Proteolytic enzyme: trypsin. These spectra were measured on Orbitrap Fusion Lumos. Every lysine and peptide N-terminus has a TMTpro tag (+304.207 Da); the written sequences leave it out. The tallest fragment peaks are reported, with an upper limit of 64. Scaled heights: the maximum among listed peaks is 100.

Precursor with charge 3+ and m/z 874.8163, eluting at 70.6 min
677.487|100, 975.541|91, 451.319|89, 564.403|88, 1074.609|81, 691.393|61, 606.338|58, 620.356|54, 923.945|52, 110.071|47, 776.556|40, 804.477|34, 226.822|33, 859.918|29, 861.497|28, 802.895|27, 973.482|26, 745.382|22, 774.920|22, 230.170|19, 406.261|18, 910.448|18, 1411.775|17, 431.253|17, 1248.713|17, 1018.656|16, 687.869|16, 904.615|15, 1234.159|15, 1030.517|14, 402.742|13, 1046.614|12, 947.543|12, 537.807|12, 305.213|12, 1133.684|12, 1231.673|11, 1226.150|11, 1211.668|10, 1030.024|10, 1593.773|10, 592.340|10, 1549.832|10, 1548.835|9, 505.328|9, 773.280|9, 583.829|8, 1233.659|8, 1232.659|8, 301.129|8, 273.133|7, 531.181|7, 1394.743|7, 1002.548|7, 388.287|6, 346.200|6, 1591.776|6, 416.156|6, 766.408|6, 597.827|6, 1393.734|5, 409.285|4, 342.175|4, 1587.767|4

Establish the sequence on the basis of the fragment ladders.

The neutral mass calculated from the precursor m/z 874.8163 and charge 3+ is 2621.427 Da.

Start at 19.018 (water plus a proton) and follow the y series from the C-terminus:
y1 451.319: +432.301 = K(+304.21)
y2 564.403: +113.084 = L/I
y3 677.487: +113.084 = L/I
y4 776.556: +99.069 = V
y5 904.615: +128.059 = Q
y6 1018.656: +114.041 = N
y7 1133.684: +115.028 = D
y8 1248.713: +115.029 = D
y9 1411.775: +163.062 = Y
y10 1548.835: +137.060 = H
From the last y ion to the intact peptide (MH+): 1073.60 = a gap of unknown composition

b ladder from the N-terminus, baseline proton = 1.007:
b1 406.261: +405.254 = T with the terminal +304.21
b2 505.328: +99.067 = V
b3 620.356: +115.028 = D
b4 691.393: +71.037 = A
b5 804.477: +113.084 = L/I
b6 861.497: +57.020 = G
b7 975.541: +114.044 = N
b8 1074.609: +99.068 = V
b9 1211.668: +137.059 = H

The matching sequence is TVDALGNVHYDDNQVILK, which has a calculated mass of 2621.431 Da. The mass differences alone cannot distinguish L from I.

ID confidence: confident
Peak labels:
ion	m/z
y1	451.319
y2	564.403
y3	677.487
y4	776.556
y5	904.615
y6	1018.656
y7	1133.684
y8	1248.713
y9	1411.775
y10	1548.835
y10^2	774.920
b1	406.261
b2	505.328
b3	620.356
b4	691.393
b5	804.477
b6	861.497
b7	975.541
b8	1074.609
b9	1211.668
b9^2	606.338
b10^2	687.869
b11^2	745.382
b12^2	802.895
b13^2	859.918
b14^2	923.945
b15^2	973.482
b16^2	1030.024
y8-NH3	1231.673
y9-NH3	1394.743
y10-NH3^2	766.408
b9-NH3^2	597.827
b12-NH3	1587.767
a7	947.543
a8	1046.614
int(HY-CO)	273.133
int(HY)	301.129
int(NQV)	342.175
int(HYD)	416.156
int(HYDD)	531.181
immonium H	110.071
intact tag	305.213
y10+i	1549.832